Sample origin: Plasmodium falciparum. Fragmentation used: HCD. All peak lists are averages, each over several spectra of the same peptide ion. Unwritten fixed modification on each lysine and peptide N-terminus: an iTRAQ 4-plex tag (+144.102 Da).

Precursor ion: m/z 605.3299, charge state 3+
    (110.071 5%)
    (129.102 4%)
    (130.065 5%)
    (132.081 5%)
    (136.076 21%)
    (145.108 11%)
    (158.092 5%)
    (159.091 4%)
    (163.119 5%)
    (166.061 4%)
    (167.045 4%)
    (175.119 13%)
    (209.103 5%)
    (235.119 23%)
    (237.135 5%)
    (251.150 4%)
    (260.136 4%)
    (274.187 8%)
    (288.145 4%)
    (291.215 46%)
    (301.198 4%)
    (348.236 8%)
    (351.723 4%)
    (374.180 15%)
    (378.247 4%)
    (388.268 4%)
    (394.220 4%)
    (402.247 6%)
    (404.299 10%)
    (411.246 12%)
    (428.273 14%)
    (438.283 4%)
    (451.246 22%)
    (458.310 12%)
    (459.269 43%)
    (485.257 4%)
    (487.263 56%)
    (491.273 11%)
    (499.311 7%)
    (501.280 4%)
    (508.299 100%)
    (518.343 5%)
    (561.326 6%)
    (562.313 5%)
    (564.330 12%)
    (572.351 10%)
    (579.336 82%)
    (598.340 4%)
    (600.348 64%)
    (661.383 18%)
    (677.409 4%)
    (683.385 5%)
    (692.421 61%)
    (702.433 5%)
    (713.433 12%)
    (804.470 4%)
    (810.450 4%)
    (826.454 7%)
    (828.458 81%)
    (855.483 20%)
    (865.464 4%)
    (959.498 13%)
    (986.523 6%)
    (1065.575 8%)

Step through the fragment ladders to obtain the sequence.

Charge 3+ and m/z 605.3299 put the neutral mass of the precursor at 1812.968 Da.

y ladder (C-terminus first), start = water + proton (19.018):
y1 175.119: +156.101 = R
y2 274.187: +99.068 = V
y3 411.246: +137.059 = H
y4 508.299: +97.053 = P
y5 579.336: +71.037 = A
y6 692.421: +113.085 = L/I
y7 855.483: +163.062 = Y
y8 986.523: +131.040 = M
Difference between MH+ and the last y ion: 827.45 = residues left unassigned

b series, read from the N-terminus, beginning at a proton (1.007):
b1 260.136: +259.129 = D with the terminal +144.10
b2 374.180: +114.044 = N
b3 487.263: +113.083 = L/I
b4 600.348: +113.085 = L/I
b5 713.433: +113.085 = L/I
b6 828.458: +115.025 = D
b7 959.498: +131.040 = M

Peptide match DNLLLDMYLAPHVR; calc. mass 1812.968 Da. Caveat: nothing in these steps tells L from I.

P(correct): 0.99
Identified fragments: y1 = 175.119, y2 = 274.187, y3 = 411.246, y4 = 508.299, y5 = 579.336, y6 = 692.421, y7 = 855.483, y8 = 986.523, b1 = 260.136, b2 = 374.180, b3 = 487.263, b4 = 600.348, b5 = 713.433, b6 = 828.458, b7 = 959.498, y1-NH3 = 158.092, y3-NH3 = 394.220, y4-NH3 = 491.273, y5-NH3 = 562.313, y8-NH3++ = 485.257, b6-H2O = 810.450, a3 = 459.269, a4 = 572.351, PH internal = 235.119, HV internal = 237.135, Imm-H = 110.071, Imm-Y = 136.076, intact tag = 145.108